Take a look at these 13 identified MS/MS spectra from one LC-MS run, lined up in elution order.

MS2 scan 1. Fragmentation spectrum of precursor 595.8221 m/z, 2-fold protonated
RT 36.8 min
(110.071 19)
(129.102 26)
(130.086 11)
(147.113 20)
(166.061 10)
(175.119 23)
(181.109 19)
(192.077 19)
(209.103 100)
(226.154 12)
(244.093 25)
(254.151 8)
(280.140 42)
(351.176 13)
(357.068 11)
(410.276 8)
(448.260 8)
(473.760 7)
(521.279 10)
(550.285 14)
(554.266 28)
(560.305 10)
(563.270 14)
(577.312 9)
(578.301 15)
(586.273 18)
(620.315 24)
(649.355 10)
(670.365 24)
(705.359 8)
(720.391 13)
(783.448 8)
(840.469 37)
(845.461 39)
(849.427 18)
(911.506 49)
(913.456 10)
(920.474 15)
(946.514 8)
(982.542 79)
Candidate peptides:
1. AHAAGLGSTLHR | 0.99
Mods: none
Mass error: -1.6 ppm
Matched intensity: 53%
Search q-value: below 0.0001
Peaks accounted for:
110.071 immonium H
175.119 y1
181.109 a2
209.103 b2
280.140 b3
351.176 b4
521.279 b6
560.305 y11++
578.301 b7
670.365 y6
783.448 y7
840.469 y8
911.506 y9
982.542 y10
Likely also present: ASLAEAVHHTR [z=2] - y4 550.285, y5 649.355, y6 720.391, y7 849.427, y8 920.474

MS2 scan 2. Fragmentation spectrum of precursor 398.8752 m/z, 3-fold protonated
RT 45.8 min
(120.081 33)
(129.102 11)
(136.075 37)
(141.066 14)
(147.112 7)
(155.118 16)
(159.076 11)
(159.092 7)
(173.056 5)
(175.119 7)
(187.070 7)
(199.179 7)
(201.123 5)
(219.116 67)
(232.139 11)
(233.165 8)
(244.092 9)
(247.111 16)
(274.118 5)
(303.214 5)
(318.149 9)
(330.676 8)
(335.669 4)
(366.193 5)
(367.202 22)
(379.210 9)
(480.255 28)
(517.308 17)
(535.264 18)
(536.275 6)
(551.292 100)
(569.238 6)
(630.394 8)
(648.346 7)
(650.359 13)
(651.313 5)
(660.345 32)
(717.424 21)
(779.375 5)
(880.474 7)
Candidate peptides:
1. ADGAYSIVDRK | 0.99
Mods: none
Mass error: -0.2 ppm
Matched intensity: 23%
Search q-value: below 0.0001
Peaks accounted for:
129.102 y1-H2O
136.075 immonium Y
147.112 y1
159.076 a2
187.070 b2
244.092 b3
303.214 y2
517.308 y4
630.394 y5
717.424 y6
880.474 y7
Likely also present: M[+15.9949]VATFGR [z=2] - y1 175.119, y2 232.139, b2 247.111, b3 318.149, y3 379.210, y4 480.255, y5 551.292, y6 650.359

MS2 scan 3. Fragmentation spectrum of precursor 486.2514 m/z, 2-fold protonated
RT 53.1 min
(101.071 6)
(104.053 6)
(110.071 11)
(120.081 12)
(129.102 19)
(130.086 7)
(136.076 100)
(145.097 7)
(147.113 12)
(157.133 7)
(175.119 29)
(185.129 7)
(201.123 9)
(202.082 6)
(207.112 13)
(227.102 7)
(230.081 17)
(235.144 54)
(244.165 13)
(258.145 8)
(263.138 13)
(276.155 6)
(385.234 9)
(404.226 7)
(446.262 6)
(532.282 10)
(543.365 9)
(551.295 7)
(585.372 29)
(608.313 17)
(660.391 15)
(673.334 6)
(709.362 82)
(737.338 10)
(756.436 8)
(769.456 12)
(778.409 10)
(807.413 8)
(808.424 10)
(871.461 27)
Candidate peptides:
1. YVTGFSAAR | 0.99
Mods: none
Mass error: +1.0 ppm
Matched intensity: 54%
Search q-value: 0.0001
Peaks accounted for:
120.081 immonium F
136.076 immonium Y
175.119 y1
201.123 internal VT
235.144 a2
258.145 internal VTG
263.138 b2
276.155 y5++
404.226 y4
551.295 y5
608.313 y6
709.362 y7
808.424 y8

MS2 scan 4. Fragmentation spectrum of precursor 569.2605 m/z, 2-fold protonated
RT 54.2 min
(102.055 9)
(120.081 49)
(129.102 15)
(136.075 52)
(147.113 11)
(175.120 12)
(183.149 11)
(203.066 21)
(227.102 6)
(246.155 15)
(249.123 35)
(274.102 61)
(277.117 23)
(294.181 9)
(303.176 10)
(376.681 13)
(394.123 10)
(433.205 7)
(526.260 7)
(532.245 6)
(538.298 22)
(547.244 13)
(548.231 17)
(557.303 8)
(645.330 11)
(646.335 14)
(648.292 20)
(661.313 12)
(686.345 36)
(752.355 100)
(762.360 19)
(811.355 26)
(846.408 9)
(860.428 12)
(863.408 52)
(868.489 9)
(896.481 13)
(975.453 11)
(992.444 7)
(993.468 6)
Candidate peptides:
1. YDDVLNDQR | 0.90
Mods: none
Mass error: -3.0 ppm
Matched intensity: 13%
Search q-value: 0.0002
Peaks accounted for:
136.075 immonium Y
175.120 y1
303.176 y2
394.123 b3
532.245 y4
645.330 y5
Likely also present: ARETVEPIYTADDAR [z=3] - y2 246.155, y5 547.244, b5 557.303, y6 648.292, b6 686.345, y7 811.355, b8 896.481

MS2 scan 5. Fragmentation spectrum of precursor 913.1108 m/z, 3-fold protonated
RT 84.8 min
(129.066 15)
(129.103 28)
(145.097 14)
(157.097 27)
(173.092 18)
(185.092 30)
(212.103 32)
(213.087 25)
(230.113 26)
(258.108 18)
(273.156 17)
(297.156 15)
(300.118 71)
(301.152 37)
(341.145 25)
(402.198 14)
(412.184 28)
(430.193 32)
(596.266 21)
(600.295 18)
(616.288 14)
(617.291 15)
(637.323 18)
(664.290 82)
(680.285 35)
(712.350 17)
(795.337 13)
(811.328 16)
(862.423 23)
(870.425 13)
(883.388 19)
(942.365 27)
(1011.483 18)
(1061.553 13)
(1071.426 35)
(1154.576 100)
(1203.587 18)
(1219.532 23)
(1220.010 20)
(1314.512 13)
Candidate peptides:
1. ATGAEPGGELYVESLSDAKGPAPTYEK | 0.90
Mods: none
Mass error: -0.9 ppm
Matched intensity: 44%
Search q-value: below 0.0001
Peaks accounted for:
129.103 y1-H2O
145.097 a2
173.092 b2
212.103 b3-H2O
230.113 b3
258.108 internal GAE
273.156 a4
301.152 b4
341.145 internal EPGG
402.198 a5
412.184 b5-H2O
430.193 b5
617.291 internal PGGELY
637.323 y5
862.423 y8
1061.553 y10
1154.576 y22++
Likely also present: SPDPAQSEAKPEADGWEMM[+15.9949]PGM[+15.9949]MGR [z=3] - b2 185.092, b3 300.118, b6 596.266, y6 664.290, y7 811.328, y8 942.365, y11 1314.512

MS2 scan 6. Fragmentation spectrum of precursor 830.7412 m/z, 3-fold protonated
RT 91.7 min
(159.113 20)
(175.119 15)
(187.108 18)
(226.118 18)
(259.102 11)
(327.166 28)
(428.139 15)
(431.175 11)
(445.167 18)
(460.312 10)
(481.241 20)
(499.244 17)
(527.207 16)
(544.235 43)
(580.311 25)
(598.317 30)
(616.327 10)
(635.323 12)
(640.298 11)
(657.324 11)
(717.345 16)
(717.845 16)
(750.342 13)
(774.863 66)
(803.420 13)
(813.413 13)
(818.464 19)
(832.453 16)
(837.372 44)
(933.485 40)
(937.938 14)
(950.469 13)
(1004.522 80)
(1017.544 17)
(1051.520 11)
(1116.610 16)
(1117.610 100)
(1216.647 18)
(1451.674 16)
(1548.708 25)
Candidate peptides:
1. SVATGTVPQTPPSTDTLSDEMTVR | 0.90
Mods: none
Mass error: +2.5 ppm
Matched intensity: 41%
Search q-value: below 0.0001
Peaks accounted for:
159.113 a2
175.119 y1
187.108 b2
327.166 internal PQT
499.244 b6-H2O
598.317 b7-H2O
616.327 b7
635.323 y5
717.345 y13-H2O++
717.845 y13-H2O++ M+1
750.342 y6
774.863 y14++
837.372 y7
937.938 y17++
950.469 y8
1051.520 y9
1451.674 y13
1548.708 y14
Likely also present: DASGNVLADGDSVTVIK [z=2] - b5 445.167, y4 460.312, b6 544.235, b7 657.324, y8 818.464, y9 933.485, y10 1004.522, y11 1117.610

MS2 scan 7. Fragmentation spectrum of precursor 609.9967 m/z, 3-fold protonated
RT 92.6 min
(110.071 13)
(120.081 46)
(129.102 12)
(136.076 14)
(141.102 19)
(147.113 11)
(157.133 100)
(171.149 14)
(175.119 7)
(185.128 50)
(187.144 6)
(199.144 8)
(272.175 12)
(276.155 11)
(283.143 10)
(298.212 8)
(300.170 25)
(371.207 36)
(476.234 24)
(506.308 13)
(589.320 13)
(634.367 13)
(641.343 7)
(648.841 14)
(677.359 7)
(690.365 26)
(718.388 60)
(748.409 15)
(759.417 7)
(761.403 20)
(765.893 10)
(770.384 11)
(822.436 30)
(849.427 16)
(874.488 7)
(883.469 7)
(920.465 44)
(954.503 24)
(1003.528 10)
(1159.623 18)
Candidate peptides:
1. ALLAYHGVELATIAEEK | 0.99
Mods: none
Mass error: -5.2 ppm
Matched intensity: 52%
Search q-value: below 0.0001
Peaks accounted for:
110.071 immonium H
129.102 y1-H2O
136.076 immonium Y
147.113 y1
157.133 a2
185.128 b2
276.155 y2
298.212 b3
476.234 y4
589.320 y5
648.841 y12++
690.365 y6
761.403 y7
765.893 y14++
822.436 y15++
874.488 y8
954.503 b9
1003.528 y9
1159.623 y11

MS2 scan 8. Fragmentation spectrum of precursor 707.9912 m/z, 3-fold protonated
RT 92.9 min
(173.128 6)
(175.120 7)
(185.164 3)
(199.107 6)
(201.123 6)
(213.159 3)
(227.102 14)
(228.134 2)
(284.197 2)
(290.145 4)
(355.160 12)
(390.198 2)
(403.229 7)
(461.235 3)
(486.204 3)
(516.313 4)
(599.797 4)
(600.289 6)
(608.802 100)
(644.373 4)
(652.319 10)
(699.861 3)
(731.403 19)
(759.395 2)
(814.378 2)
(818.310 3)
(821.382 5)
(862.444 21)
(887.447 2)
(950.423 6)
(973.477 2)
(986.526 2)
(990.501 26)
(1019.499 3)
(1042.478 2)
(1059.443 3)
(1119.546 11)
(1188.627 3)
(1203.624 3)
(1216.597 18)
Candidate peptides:
1. VDGDSESQVAAIESC[+57.0215]IADGAK | 0.90
Mods: carbamidomethylation on C15
Mass error: -0.7 ppm
Matched intensity: 8%
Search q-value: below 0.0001
Peaks accounted for:
201.123 y2-NH3
390.198 y4
461.235 y5
818.310 b8
821.382 y8
950.423 y9
Likely also present: LSPEQMSQILDR [z=2] - y1 175.120, y2 290.145, y3 403.229, y4 516.313, y5 644.373, y6 731.403, y7 862.444, y8 990.501, y9 1119.546, y10 1216.597

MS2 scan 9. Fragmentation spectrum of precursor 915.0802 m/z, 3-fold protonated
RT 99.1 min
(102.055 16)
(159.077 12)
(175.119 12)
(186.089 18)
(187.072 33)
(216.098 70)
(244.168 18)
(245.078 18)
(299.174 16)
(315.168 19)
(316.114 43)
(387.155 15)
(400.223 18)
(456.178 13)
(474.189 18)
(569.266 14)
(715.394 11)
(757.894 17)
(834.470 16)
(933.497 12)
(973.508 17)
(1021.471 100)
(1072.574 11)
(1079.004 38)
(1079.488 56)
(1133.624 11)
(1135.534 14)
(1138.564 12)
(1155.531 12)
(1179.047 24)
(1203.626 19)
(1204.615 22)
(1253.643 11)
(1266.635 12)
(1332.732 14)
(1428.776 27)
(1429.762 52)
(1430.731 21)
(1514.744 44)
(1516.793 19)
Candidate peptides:
1. ADEASIDPTFFDEQNGGDQRFEVR | 0.90
Mods: none
Mass error: +1.1 ppm
Matched intensity: 39%
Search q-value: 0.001
Peaks accounted for:
102.055 immonium E
159.077 a2
175.119 y1
187.072 b2
316.114 b3
387.155 b4
456.178 b5-H2O
474.189 b5
569.266 b6-H2O
834.470 y6
1021.471 y17++
1079.004 y18++
1135.534 y19++
1179.047 y20++

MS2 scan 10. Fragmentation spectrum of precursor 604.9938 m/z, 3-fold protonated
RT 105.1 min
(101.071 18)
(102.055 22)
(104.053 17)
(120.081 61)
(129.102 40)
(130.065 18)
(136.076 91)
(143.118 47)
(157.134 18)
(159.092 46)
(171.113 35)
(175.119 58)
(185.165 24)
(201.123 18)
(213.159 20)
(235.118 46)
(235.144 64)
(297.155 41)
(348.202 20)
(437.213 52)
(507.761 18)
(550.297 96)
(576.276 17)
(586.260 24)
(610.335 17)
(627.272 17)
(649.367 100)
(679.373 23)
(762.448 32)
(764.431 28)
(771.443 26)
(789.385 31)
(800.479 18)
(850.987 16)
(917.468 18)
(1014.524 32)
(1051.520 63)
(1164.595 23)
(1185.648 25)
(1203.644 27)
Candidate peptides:
1. YVPHLPTGGEIVLFDR | 0.90
Mods: none
Mass error: +1.4 ppm
Matched intensity: 58%
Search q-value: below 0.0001
Peaks accounted for:
102.055 immonium E
120.081 immonium F
136.076 immonium Y
175.119 y1
185.165 internal IV-CO
213.159 internal IV
235.118 internal PH
235.144 a2
348.202 internal PHL
437.213 y3
550.297 y4
610.335 b5
649.367 y5
762.448 y6
1051.520 b10
1164.595 b11
1203.644 y11

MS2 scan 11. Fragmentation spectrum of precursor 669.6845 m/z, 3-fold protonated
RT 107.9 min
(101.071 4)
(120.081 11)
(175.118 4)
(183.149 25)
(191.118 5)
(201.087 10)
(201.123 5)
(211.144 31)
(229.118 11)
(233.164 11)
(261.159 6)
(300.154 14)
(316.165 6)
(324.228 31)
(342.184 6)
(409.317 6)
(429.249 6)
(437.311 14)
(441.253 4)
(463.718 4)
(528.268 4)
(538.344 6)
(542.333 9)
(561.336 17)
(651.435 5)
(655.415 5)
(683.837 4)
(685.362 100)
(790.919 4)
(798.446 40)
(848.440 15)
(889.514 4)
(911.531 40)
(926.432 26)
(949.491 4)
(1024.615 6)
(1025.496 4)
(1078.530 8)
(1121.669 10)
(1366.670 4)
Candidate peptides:
1. LDALDIPLMVPNNTESHK | 0.90
Mods: none
Mass error: +8.7 ppm
Matched intensity: 14%
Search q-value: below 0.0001
Peaks accounted for:
201.123 a2
229.118 b2
300.154 b3
463.718 y8++
528.268 b5
683.837 y12++
926.432 y8
1025.496 y9
1366.670 y12
Likely also present: FAPIILPGADVAR [z=2] - y1 175.118, b3 316.165, b4 429.249, b5 542.333, b6 655.415, y7 685.362, y8 798.446, y9 911.531, y10 1024.615, y11 1121.669

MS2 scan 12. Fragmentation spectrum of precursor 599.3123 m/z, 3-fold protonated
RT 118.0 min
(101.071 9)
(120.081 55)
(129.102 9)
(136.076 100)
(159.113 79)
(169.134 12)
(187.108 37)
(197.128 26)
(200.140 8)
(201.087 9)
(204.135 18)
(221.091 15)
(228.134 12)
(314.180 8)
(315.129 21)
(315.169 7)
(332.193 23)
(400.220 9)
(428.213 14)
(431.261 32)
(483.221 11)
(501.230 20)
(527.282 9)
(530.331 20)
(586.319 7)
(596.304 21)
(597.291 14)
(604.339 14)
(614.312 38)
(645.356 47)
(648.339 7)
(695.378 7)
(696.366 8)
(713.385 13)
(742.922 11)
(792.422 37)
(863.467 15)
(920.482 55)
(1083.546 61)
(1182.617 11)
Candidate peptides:
1. SVAENIVYGAFDVVQGK | 0.99
Mods: none
Mass error: -0.1 ppm
Matched intensity: 90%
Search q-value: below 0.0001
Peaks accounted for:
101.071 immonium Q
120.081 immonium F
129.102 y1-H2O
136.076 immonium Y
159.113 a2
187.108 b2
200.140 internal NI-CO
201.087 internal AE
204.135 y2
221.091 internal YG
228.134 internal NI
314.180 y6-H2O++
315.129 internal AEN
315.169 y3-NH3
332.193 y3
428.213 internal AENI
431.261 y4
483.221 b5-H2O
501.230 b5
530.331 y5
586.319 a6
596.304 b6-H2O
597.291 b6-NH3
614.312 b6
645.356 y6
695.378 b7-H2O
713.385 b7
792.422 y7
863.467 y8
920.482 y9
1083.546 y10
1182.617 y11

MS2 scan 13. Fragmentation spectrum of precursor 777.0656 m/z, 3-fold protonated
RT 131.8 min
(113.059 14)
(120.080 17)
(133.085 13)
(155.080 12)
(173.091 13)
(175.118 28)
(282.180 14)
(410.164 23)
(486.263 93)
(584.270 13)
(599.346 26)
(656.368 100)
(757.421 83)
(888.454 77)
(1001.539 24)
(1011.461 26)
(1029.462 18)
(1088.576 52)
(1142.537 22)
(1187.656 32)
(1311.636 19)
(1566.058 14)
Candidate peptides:
1. DGPSAGVAMATAIVSIMTGIPVDR | 0.90
Mods: none
Mass error: -2.9 ppm
Matched intensity: 88%
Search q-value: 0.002
Peaks accounted for:
155.080 internal GP
173.091 internal AT
175.118 y1
410.164 b5-H2O
486.263 y4
584.270 b7
599.346 y5
656.368 y6
757.421 y7
888.454 y8
1001.539 y9
1011.461 b12-H2O
1029.462 b12
1088.576 y10
1142.537 b13
1187.656 y11

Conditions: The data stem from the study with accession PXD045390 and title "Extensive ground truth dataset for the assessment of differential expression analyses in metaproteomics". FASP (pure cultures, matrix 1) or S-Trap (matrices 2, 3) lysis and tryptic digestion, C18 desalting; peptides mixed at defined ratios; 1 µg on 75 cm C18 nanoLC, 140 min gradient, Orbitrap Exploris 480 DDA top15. Proteins were cut into peptides with trypsin. Recorded with HCD fragmentation (instrument: Orbitrap Exploris 480).